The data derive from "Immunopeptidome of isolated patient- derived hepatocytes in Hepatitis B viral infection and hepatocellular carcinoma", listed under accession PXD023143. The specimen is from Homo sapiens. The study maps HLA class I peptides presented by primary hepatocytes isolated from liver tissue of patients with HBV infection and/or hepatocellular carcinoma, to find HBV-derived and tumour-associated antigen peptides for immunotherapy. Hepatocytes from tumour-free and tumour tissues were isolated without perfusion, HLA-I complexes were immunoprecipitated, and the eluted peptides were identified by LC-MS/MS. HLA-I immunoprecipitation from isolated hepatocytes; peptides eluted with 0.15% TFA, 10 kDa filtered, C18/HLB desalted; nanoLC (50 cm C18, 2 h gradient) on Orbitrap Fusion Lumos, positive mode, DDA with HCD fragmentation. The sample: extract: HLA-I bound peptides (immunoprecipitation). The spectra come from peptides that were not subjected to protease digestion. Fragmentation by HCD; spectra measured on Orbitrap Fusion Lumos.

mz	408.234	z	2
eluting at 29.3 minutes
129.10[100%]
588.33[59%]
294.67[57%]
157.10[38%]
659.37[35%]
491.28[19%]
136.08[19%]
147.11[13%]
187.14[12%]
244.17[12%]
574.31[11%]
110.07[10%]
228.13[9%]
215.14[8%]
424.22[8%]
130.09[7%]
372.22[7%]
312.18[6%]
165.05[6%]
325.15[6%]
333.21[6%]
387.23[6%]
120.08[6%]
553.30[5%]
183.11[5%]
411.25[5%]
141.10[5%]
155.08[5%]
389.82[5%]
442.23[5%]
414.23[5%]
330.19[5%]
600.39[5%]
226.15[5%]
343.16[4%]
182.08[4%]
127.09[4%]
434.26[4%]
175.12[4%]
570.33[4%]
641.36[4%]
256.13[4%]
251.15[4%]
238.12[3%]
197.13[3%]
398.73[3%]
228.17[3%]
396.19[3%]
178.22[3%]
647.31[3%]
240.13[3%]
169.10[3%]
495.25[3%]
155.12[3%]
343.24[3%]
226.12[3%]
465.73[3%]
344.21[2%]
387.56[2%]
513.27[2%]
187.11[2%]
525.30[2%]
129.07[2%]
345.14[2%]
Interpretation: GVAPGTSVK
Probability correct: 99%
PTMs: none | Share of listed intensity explained: 66% | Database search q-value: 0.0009 | Source protein: Phosphoenolpyruvate carboxykinase, cytosolic [GTP] (PCK1, P35558) | Precursor neutral mass: 814.453 Da | Order not fixed by the main ion series: G1-V2, S7-V8
What each peak is: 127.09 -> internal-PG-CO; 129.10 -> a2; 130.09 -> y1-NH3; 141.10 -> internal-AP-CO; 147.11 -> y1; 155.08 -> internal-PG; 157.10 -> b2; 169.10 -> internal-AP; 187.11 -> internal-SV; 226.12 -> internal-APG; 228.13 -> b3; 228.17 -> y2-H2O; 238.12 -> internal-PGT-H2O; 256.13 -> internal-PGT; 294.67 -> y6++; 330.19 -> y7++; 333.21 -> y3; 343.16 -> internal-PGTS; 434.26 -> y4; 442.23 -> internal-PGTSV; 491.28 -> y5; 570.33 -> y6-H2O; 588.33 -> y6; 641.36 -> y7-H2O; 659.37 -> y7